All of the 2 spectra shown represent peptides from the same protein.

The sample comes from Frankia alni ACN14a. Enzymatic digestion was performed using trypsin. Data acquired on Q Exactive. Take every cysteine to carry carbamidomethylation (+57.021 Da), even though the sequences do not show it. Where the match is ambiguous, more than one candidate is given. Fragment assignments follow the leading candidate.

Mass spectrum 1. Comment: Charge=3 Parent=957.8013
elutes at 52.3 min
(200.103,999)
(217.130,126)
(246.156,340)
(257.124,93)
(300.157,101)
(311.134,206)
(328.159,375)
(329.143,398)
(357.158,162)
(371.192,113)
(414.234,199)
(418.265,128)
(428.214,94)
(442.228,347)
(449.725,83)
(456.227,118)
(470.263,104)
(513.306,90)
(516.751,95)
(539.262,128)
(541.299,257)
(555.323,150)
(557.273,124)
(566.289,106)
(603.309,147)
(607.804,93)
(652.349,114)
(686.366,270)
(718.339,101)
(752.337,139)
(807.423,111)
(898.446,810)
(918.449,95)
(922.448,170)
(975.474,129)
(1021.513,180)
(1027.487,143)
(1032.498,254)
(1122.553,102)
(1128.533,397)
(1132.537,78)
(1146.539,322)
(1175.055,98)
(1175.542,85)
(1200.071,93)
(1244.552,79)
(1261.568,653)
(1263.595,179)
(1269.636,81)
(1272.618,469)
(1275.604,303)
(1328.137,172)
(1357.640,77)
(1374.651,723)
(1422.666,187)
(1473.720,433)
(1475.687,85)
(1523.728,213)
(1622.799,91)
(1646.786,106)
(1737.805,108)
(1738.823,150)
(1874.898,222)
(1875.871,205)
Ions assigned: y4 = 418.265, y5 = 555.323, y6 = 686.366, y8 = 898.446, y8++ = 449.725, y9 = 1027.487, y10 = 1128.533, y11 = 1275.604, y12 = 1422.666, y13 = 1523.728, y14 = 1622.799, y15 = 1737.805, y22++ = 1272.618, b2 = 200.103, b3 = 328.159, y23-NH3++ = 1328.137, b3-NH3 = 311.134, int QQ = 257.124, int PVC = 357.158, int PVCV = 456.227, int PVCVT = 557.273, y15 isotope = 1738.823
ID: AQQPVCVTIHDVTFFTEPDMHTAVK - 99%

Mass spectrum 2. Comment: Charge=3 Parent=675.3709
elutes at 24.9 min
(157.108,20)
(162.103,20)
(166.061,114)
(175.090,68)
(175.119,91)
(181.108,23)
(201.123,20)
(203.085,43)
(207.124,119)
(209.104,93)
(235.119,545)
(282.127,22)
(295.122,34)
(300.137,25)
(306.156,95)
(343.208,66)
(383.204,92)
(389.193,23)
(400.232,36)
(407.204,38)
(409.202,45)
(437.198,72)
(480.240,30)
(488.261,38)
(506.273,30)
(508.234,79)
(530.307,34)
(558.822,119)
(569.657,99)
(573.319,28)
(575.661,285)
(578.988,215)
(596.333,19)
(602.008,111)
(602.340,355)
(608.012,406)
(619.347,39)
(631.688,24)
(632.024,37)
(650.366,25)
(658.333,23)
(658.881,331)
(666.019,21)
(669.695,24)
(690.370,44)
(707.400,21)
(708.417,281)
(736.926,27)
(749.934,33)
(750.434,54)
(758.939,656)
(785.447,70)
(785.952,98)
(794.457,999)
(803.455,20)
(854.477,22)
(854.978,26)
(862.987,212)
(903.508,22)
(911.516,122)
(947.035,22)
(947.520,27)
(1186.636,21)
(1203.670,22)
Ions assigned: y1 = 175.119, y3 = 343.208, y6 = 707.400, y10++ = 530.307, y11++ = 558.822, y12 = 1203.670, y12++ = 602.340, y13++ = 658.881, y14++ = 708.417, y15++ = 758.939, y16++ = 794.457, y17++ = 862.987, y17+++ = 575.661, y18++ = 911.516, y18+++ = 608.012, y19++ = 947.035, y19+++ = 631.688, b2 = 203.085, b3 = 300.137, b4 = 437.198, b5 = 508.234, y1-H2O = 157.108, y5-NH3 = 619.347, y7-NH3 = 803.455, y12-NH3 = 1186.636, y13-NH3++ = 650.366, y15-H2O++ = 749.934, y15-NH3++ = 750.434, y16-H2O++ = 785.447, y16-NH3++ = 785.952, y17-NH3++ = 854.477, b3-H2O = 282.127, a2 = 175.090, a4 = 409.202, a5 = 480.240, parent-NH3+++ = 669.695, int HA-CO = 181.108, int TV = 201.123, int PH-CO = 207.124, int HA = 209.104, int PH = 235.119, int APH = 306.156, int PHAT = 407.204, int PHATV = 506.273, y19+++ isotope = 632.024, y17-NH3++ isotope = 854.978
ID: MAPHATVLSGPAAIAHRPAR - 99%

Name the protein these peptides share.
Glycosyl transferase (FRAAL1253, Q0RRA6).

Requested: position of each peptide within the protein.
MAPHATVLSGPAAIAHRPAR (48-67), AQQPVCVTIHDVTFFTEPDMHTAVK (98-122).

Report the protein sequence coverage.
Together they cover 45 out of 372 residues (12%).